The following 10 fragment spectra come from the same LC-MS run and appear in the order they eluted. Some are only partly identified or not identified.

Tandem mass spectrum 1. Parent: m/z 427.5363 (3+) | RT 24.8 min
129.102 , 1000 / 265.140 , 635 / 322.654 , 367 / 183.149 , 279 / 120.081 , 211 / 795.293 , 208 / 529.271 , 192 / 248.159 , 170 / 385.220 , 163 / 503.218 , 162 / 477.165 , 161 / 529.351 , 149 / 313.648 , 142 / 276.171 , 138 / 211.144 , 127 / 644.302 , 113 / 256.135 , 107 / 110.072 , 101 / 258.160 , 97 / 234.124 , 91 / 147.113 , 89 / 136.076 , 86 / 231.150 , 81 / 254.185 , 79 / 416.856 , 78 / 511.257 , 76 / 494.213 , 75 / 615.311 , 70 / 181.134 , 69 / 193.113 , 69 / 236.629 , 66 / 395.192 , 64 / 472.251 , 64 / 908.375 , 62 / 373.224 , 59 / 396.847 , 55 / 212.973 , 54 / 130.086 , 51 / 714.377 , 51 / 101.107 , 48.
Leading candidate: KFPLC(triox)DGSHTK (confidence 90%)
Chemical formula: C54H85N15O19S
Identified fragments:
mz,ion
101.107,a1
110.072,immonium H
120.081,immonium F
129.102,y1-H2O
130.086,y1-NH3
147.113,y1
183.149,PL-CO internal
193.113,y3 2+
211.144,PL internal
236.629,y4 2+
248.159,y2
256.135,y5-H2O 2+
258.160,b2-H2O
265.140,y5 2+
276.171,b2
313.648,y6-H2O 2+
322.654,y6 2+
373.224,b3
385.220,y3
472.251,y4
477.165,PLC(triox)D internal
494.213,y9-H2O 2+
503.218,y9 2+
511.257,y5-H2O
529.271,y5
644.302,y6
795.293,y7
908.375,y8

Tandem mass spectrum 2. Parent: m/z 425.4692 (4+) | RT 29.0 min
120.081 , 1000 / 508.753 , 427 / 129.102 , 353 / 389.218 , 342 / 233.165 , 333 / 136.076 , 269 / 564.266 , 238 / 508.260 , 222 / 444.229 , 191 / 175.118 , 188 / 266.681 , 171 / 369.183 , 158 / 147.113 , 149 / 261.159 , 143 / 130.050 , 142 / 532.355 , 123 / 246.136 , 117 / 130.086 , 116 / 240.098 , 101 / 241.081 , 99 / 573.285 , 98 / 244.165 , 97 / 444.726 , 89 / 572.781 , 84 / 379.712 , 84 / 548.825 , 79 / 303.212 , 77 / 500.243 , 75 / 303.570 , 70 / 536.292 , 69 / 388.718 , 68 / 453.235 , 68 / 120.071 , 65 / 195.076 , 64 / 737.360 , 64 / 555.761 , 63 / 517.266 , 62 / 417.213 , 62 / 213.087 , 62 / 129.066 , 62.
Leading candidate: FIQFEQEEDTKRK isolated at M+1 (confidence 99%)
Chemical formula: C75H116N20O25
Identified fragments:
mz,ion
120.081,immonium F
129.102,y1-H2O
130.086,y1-NH3
147.113,y1
233.165,a2
261.159,b2
266.681,y4 2+
303.212,y2
379.712,y6-H2O 2+
388.718,y6 2+
389.218,b3
444.229,y7-H2O 2+
444.726,y7-NH3 2+
453.235,y7 2+
508.260,y8-H2O 2+
508.753,y8-NH3 2+
517.266,y8 2+
532.355,y4
536.292,b4
572.781,y9-H2O 2+
573.285,y9-H2O 2+ isotope

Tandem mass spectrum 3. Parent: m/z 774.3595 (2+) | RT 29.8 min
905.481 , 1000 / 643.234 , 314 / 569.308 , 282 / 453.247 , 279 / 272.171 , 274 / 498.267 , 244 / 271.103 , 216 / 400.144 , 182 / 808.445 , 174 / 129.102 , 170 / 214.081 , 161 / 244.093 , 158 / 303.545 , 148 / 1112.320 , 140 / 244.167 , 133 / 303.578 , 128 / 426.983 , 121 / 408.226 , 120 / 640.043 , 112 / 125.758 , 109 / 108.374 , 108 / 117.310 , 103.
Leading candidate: (fo)-GAGGENEPPAAAPEPR (confidence 90%)
Chemical formula: C64H98N20O25
Identified fragments:
mz,ion
214.081,b3
244.093,EN internal
271.103,b4
272.171,y2
400.144,b5
408.226,PPAAA internal
453.247,y9 2+
498.267,y4
569.308,y5
643.234,b7
905.481,y9

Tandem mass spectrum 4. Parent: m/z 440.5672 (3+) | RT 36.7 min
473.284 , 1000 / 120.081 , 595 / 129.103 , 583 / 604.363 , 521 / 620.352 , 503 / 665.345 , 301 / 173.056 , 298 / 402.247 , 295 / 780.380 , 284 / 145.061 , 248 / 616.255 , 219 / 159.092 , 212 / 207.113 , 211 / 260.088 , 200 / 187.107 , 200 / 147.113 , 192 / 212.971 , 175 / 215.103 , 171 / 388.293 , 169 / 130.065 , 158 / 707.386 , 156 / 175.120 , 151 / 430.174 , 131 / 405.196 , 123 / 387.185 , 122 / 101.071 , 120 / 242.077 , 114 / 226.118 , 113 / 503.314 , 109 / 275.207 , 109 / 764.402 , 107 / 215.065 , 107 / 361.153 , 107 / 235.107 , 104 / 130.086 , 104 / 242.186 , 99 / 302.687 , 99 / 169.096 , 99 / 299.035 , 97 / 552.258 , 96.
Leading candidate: M(ox)GPQWVTDLKK isolated at M+1 (confidence 90%); else MGPQW(ox)VTDLKK isolated at M+1 (confidence 10%)
The site of the modification is ambiguous.
Chemical formula: C59H95N15O17S
Identified fragments (top candidate):
mz,ion
101.071,immonium Q
129.103,y1-H2O
130.086,y1-NH3
147.113,y1
159.092,immonium W
275.207,y2
302.687,y5 2+
388.293,y3
430.174,b4
503.314,y4
552.258,b5-CH4SO
604.363,y5
616.255,b5

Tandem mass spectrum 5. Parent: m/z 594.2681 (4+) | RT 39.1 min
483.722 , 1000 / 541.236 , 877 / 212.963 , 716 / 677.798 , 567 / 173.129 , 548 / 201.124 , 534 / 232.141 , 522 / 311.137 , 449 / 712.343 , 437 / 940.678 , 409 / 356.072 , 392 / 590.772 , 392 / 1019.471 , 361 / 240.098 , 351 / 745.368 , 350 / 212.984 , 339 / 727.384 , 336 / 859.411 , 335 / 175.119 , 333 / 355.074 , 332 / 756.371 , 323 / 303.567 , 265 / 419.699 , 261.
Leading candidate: LNDRLDYEC(pam)VDGYENRDGR isolated at M+1 (confidence 90%)
Chemical formula: C97H149N31O37S
Identified fragments:
mz,ion
175.119,y1
232.141,y2
483.722,y8 2+
541.236,y9 2+
590.772,y10 2+
677.798,y11 2+
727.384,b6
1019.471,b8

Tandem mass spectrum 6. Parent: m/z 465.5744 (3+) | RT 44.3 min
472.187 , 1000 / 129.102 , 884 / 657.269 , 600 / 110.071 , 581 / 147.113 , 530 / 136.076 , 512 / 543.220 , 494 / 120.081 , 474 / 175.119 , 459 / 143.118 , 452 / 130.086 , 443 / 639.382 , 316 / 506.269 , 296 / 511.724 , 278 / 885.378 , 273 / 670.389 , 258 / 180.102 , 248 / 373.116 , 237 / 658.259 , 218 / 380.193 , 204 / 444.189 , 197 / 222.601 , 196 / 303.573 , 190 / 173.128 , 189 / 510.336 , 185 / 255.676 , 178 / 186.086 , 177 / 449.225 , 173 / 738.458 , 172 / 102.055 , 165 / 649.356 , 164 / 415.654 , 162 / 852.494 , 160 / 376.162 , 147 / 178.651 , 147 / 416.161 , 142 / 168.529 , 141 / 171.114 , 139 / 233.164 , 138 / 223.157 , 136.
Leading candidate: M(ox)AD(-h2o)GVANVEHILK (confidence 85%)
Chemical formula: C60H99N17O19S
Identified fragments:
mz,ion
102.055,immonium E
110.071,immonium H
129.102,y1-H2O
130.086,y1-NH3
143.118,VA-CO internal
147.113,y1
171.114,VA internal
186.086,AN internal
255.676,y4 2+
373.116,b4
380.193,EHI internal
444.189,a5
472.187,b5
510.336,y4
511.724,b10 2+
543.220,b6
639.382,y5
657.269,b7
738.458,y6
852.494,y7
885.378,b9

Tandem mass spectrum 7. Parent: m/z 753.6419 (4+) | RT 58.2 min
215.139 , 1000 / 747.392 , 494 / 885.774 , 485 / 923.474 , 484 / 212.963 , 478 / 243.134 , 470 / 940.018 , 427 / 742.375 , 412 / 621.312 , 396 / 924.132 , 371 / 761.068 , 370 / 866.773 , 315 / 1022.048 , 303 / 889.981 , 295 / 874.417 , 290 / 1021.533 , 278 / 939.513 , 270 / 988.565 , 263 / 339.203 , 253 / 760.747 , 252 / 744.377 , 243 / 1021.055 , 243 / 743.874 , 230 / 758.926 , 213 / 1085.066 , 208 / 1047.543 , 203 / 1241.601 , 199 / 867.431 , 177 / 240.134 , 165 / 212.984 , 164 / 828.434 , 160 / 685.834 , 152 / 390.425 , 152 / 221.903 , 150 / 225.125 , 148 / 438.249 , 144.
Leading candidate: EIIGN(deam)GEQQYVYVKDGDIIKTEGATLR isolated at M+1 (confidence 70%); else EIIGNGEQQYVYVKDGDIIKTEGATLR isolated at M+2 (confidence 10%)
A deamidated peptide is hard to tell from a heavier isotope of the unmodified one.
Identified fragments (top candidate):
mz,ion
215.139,a2
225.125,b2-H2O
243.134,b2
438.249,y8 2+
747.392,y7
758.926,y14 2+
828.434,y22 3+
866.773,y23 3+
885.774,y24 3+
889.981,y16 2+
923.474,y25 3+
939.513,y17 2+
940.018,y17 2+ isotope
988.565,y9
1021.055,y18 2+
1085.066,y19 2+

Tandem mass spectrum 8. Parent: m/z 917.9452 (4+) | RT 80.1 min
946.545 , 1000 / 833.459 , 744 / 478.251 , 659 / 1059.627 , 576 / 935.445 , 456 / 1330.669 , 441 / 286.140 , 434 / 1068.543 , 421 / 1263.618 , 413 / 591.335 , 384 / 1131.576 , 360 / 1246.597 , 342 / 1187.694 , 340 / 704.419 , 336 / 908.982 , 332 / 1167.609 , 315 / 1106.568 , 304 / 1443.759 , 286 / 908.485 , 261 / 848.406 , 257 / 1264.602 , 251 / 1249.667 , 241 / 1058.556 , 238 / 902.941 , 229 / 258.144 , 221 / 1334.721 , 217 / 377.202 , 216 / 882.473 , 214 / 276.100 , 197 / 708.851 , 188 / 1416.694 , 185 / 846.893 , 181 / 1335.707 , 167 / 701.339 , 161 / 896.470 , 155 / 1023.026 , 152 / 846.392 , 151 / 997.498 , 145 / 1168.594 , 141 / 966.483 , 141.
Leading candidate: DGIFSESSFN(deam)SPQGVAIM(ox)NNIIYVADTENHLIR (confidence 40%); else DGIFSESSFNSPQGVAIM(ox)NNIIYVADTENHLIR isolated at M+1 (confidence 40%); else DGIFSESSFNSPQ(deam)GVAIM(ox)NNIIYVADTENHLIR (confidence 10%)
A deamidated peptide is hard to tell from a heavier isotope of the unmodified one.
Identified fragments (top candidate):
mz,ion
258.144,a3
286.140,b3
882.473,y7
966.483,y16 2+
997.498,y8
1023.026,y17 2+
1058.556,y18 2+
1068.543,y9
1167.609,y10
1330.669,y11
1443.759,y12

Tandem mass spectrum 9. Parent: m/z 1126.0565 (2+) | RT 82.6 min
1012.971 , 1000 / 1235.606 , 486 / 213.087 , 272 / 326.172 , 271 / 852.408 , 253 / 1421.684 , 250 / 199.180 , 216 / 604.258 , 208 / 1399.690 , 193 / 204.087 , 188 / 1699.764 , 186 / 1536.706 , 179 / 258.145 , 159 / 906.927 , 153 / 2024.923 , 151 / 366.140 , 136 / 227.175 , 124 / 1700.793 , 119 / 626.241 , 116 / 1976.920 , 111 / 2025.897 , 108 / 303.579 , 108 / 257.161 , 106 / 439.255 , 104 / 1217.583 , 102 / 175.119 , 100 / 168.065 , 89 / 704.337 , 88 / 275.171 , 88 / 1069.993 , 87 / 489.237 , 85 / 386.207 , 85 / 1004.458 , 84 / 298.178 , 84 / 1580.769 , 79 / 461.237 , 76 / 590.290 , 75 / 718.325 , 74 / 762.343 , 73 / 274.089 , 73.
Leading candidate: LLPDIYDWPVALENWEQK plus a sodium ion in place of a proton (+21.982 Da), site not determined (confidence 40%)
Identified fragments:
mz,ion
199.180,a2
213.087,PD internal
227.175,b2
257.161,y2-H2O
258.145,y2-NH3
275.171,y2
326.172,LPD internal
386.207,y3-H2O
439.255,b4
590.290,y4
626.241,PDIYD(na) internal
704.337,y5
852.408,b7
906.927,y14 2+
1004.458,y16-NH3 2+
1012.971,y16 2+
1399.690,y11
1536.706,y12
1699.764,y13
1976.920,b16
2024.923,y16

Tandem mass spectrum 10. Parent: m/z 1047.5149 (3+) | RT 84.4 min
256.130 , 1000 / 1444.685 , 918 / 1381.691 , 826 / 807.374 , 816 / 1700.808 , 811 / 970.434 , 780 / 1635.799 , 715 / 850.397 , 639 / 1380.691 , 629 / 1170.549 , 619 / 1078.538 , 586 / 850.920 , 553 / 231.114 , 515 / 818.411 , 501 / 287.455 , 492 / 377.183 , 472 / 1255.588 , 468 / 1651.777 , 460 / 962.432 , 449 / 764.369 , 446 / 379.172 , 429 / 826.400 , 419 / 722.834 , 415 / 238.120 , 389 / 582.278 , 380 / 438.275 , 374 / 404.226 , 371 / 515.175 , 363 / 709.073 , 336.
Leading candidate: YVNIMNMLVFTLPGTPITYYGEEIGM(ox)R isolated at M+2 (confidence 80%); else YVNIMN(deam)MLVFTLPGTPITYYGEEIGM(ox)R isolated at M+1 (confidence 5%)
A deamidated peptide is hard to tell from a heavier isotope of the unmodified one.
Identified fragments (top candidate):
mz,ion
238.120,y4-NH3 2+
256.130,PGT internal
377.183,b3
379.172,y3
722.834,y12 2+
764.369,y13-H2O 2+
807.374,y7
818.411,y15-CH4SO 2+
850.397,y15 2+
962.432,b8-NH3
970.434,y8
1078.538,b9
1170.549,y10-CH4SO
1380.691,y12-CH4SO
1381.691,y24 2+
1444.685,y12
1635.799,y15-CH4SO

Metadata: Organism: Bos taurus. Experimental condition: strain: German Holstein; material: kidney cortex and medulla; medium: total mixed ration, 15% crude protein. Protein cleavage by trypsin. MS/MS acquired on Q Exactive HF.